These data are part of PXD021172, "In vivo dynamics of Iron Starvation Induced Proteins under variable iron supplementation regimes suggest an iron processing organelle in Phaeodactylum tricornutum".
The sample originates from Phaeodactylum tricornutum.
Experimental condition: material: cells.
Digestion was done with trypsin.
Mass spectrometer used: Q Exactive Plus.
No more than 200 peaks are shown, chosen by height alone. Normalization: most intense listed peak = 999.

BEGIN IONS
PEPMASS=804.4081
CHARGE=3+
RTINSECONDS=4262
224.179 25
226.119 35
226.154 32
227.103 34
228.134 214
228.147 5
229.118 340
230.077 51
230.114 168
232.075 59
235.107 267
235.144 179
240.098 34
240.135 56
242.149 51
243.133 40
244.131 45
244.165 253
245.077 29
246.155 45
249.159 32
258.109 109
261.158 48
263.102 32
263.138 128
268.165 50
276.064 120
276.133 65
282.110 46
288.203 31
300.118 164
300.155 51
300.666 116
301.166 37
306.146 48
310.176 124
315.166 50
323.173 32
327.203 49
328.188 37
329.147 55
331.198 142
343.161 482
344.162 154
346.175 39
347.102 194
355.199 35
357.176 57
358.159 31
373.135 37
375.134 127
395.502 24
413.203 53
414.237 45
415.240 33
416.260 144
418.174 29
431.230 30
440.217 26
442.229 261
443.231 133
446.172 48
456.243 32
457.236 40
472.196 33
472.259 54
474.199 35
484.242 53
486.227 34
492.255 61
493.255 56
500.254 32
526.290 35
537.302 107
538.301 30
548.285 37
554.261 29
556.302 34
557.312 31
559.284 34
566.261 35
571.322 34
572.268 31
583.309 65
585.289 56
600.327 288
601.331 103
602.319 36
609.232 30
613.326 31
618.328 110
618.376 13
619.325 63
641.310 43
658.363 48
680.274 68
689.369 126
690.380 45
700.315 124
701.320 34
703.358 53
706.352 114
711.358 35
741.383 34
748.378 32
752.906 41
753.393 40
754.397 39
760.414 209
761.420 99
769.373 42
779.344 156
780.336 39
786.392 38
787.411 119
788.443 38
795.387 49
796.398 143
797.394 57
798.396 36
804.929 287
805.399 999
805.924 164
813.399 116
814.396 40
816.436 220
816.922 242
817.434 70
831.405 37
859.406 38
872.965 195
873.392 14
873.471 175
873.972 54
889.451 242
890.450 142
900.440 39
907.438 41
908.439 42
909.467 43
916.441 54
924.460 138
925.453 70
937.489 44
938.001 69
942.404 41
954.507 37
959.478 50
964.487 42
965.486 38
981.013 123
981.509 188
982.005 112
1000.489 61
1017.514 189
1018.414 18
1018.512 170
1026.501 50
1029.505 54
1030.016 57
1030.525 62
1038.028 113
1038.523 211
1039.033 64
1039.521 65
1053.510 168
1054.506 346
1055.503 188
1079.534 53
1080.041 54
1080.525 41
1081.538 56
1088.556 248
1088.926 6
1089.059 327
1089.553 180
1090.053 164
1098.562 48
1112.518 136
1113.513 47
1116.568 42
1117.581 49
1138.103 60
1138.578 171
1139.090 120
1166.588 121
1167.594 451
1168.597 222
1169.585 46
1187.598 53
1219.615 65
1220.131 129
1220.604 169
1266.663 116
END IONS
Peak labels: [(228.134, "b2"), (228.147, "y2-H2O"), (246.155, "y2"), (310.176, "b3-NH3"), (327.203, "b3"), (416.260, "y4"), (456.243, "b4"), (500.254, "y9-H2O²⁺"), (618.328, "y5"), (689.369, "y6"), (760.414, "y7"), (761.420, "y7 13C"), (795.387, "b7-NH3"), (889.451, "y8"), (890.450, "y8 13C"), (909.467, "b8"), (1000.489, "y9-NH3"), (1017.514, "y9"), (1018.512, "y9 13C"), (1098.562, "y10-H2O"), (1116.568, "y10"), (1117.581, "y10 13C"), (1169.585, "y11-H2O"), (1187.598, "y11")]
Sequence: INVEQDLPSDLAVQEAAW[+15.9949]GLAR (prob. 90%)
Modified residues: oxidation on W18; Monoisotopic mass: 2410.2129 Da; Intensity explained: 13%; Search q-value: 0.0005; Organism: Phaeodactylum tricornutum